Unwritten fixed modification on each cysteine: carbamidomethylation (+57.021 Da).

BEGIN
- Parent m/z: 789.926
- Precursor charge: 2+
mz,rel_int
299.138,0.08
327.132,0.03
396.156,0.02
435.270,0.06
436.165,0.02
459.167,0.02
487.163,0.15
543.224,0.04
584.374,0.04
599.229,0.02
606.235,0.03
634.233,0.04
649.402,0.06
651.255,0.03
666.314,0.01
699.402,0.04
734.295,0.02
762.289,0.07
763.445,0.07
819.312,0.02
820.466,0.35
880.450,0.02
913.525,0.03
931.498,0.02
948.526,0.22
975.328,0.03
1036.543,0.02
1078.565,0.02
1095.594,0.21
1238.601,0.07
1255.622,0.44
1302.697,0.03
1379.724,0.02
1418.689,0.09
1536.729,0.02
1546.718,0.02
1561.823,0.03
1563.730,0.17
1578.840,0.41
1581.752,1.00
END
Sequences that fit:
1) YLEM(ox)LK(hib)DPNIIK (0.40)
2) something unlisted (0.60)
Measured neutral mass: 1577.837 Da
Ion assignments: {"y(5)": 584.374, "b(5)": 666.314, "y(6)": 699.402, "b(6)": 880.450, "y(7)": 913.525, "y(10)": 1302.697, "precursor": 1578.840}

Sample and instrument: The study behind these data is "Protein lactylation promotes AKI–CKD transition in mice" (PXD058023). Sample organism: Mus musculus. The peptides come from proteins digested with trypsin. Instrument used: timsTOF Pro. Fragment peaks have been charge-reduced to 1+ wherever their charge could be determined.